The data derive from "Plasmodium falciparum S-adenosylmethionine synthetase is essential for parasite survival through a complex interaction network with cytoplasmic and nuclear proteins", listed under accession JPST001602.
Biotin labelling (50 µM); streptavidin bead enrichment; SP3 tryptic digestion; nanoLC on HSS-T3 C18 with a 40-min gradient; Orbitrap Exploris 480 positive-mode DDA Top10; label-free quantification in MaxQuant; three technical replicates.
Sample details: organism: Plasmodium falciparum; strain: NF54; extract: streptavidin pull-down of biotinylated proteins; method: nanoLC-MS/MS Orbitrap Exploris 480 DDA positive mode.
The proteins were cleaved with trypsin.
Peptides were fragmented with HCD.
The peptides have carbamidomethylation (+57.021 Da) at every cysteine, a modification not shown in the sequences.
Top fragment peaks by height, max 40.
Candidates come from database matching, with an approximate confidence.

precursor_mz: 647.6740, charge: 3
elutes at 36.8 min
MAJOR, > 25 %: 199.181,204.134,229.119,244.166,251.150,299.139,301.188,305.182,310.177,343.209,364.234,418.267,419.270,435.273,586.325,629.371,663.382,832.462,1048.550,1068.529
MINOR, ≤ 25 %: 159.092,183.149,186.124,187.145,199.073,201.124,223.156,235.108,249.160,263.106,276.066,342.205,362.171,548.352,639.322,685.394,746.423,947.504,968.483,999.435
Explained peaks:
310.177 y2
586.325 y4
685.394 y5
832.462 y6
947.504 y7
1048.550 y8
251.150 b2
364.234 b3
435.273 b4
548.352 b5
663.382 b6
746.423 b7-H2O
223.156 a2
362.171 internal DFV
Candidates, best first:
1. HLIALDTETDFVYIYK: 99%
Modifications: none
Elemental formula: C92H137N19O27
Share of listed intensity explained: 32%
Bonds covered: 11 of 15
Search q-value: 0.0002